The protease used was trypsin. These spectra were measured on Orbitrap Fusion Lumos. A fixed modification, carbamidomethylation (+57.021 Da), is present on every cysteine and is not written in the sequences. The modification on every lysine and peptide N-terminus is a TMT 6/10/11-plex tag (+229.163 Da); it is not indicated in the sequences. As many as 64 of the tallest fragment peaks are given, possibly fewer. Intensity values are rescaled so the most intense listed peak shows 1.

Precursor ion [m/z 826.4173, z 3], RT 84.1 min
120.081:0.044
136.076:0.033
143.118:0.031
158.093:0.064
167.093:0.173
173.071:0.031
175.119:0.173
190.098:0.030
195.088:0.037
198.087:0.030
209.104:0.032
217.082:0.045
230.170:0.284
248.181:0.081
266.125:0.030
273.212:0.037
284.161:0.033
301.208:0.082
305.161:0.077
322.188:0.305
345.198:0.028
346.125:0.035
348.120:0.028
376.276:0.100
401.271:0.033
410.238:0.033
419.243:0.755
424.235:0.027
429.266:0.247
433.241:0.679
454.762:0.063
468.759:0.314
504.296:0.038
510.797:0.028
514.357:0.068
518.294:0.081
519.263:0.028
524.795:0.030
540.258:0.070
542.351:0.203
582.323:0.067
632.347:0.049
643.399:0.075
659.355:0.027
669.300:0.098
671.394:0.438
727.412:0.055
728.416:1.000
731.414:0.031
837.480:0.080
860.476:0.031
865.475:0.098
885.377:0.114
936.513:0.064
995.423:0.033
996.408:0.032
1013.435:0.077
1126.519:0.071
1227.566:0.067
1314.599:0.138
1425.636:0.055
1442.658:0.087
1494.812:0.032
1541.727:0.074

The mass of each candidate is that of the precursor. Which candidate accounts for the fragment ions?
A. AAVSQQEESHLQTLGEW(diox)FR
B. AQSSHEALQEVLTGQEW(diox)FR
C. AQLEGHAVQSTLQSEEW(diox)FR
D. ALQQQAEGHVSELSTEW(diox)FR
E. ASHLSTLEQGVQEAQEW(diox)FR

AQLEGHAVQSTLQSEEW(diox)FR, candidate C. The b and y ion matches total 5 for A, 6 for B, 22 for C, 6 for D and 5 for E.

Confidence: very likely
Fragment annotation: {"immonium F": 120.081, "y1-NH3": 158.093, "internal-GH-CO": 167.093, "y1": 175.119, "internal-GH": 195.088, "internal-HA": 209.104, "internal-SE": 217.082, "whole tag": 230.170, "internal-GHA": 266.125, "a1": 273.212, "b1": 301.208, "y2-NH3": 305.161, "y2": 322.188, "internal-SEE": 346.125, "internal-EW(diox)": 348.120, "a2": 401.271, "b6-H2O^2": 424.235, "b2": 429.266, "b6^2": 433.241, "b7^2": 468.759, "a3": 514.357, "b8^2": 518.294, "y3": 540.258, "b3": 542.351, "b9^2": 582.323, "a4": 643.399, "y4": 669.300, "b4": 671.394, "b5": 728.416, "a6": 837.480, "b6": 865.475, "y6": 885.377, "b7": 936.513, "y7-H2O": 995.423, "y7-NH3": 996.408, "y7": 1013.435, "y8": 1126.519, "y9": 1227.566, "y10": 1314.599, "y11-NH3": 1425.636, "y11": 1442.658, "y12": 1541.727}